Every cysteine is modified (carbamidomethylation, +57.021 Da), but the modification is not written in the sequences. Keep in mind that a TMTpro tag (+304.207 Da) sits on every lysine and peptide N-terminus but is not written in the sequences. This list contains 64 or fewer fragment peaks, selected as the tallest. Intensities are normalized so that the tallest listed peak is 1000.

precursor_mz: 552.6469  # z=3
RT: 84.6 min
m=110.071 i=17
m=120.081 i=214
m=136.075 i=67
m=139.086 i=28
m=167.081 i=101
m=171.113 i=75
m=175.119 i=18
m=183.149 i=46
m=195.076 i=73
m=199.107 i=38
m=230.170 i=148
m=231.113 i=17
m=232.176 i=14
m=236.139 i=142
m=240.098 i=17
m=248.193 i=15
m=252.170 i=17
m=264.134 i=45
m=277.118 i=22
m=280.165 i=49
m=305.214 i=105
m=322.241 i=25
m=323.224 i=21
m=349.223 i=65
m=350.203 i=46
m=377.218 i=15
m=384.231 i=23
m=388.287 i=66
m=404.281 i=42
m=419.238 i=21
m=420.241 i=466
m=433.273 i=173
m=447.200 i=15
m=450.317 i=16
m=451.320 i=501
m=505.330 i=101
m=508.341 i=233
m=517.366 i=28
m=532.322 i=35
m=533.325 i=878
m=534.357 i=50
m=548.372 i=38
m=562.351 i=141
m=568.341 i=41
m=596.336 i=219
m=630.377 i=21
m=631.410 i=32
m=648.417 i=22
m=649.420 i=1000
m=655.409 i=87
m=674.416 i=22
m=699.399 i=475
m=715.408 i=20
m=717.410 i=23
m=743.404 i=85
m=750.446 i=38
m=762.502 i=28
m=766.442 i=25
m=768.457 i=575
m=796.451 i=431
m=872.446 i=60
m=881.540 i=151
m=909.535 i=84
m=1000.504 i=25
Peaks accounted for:
* 451.32 = y1
* 649.42 = y3
* 762.50 = y4
* 420.24 = b1
* 533.33 = b2
* 630.38 = b3
* 534.36 = y2-H2O
* 631.41 = y3-H2O
* 699.40 = b4-H3PO4
* 796.45 = b5-H3PO4
* 909.54 = b6-H3PO4
* 505.33 = a2
* 171.11 = int(PT-CO)
* 199.11 = int(PT)
* 305.21 = cleaved tag
Ranking:
  DLPS[Phospho]PLPTK (prob. 99%)
Mods: phosphorylation on S4; Theoretical neutral mass: 1654.9192 Da; Precursor mass error: -0.2 ppm; Share of listed intensity explained: 55%; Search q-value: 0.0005; Protein: Cold shock domain-containing protein C2 (Csdc2, Q91YQ3); Species: Mus musculus; Observed mass: 1654.919 Da; Residues the ladder does not order: S4-P5, P7-T8

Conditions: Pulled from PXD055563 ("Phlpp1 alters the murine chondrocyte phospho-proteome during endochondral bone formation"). This one is from Mus musculus. Sample conditions: material: chondrocytes; extract: phosphopeptide enriched (Fe-NTA); fraction: 11. The digesting enzyme was trypsin. Instrument used: Orbitrap Fusion Lumos.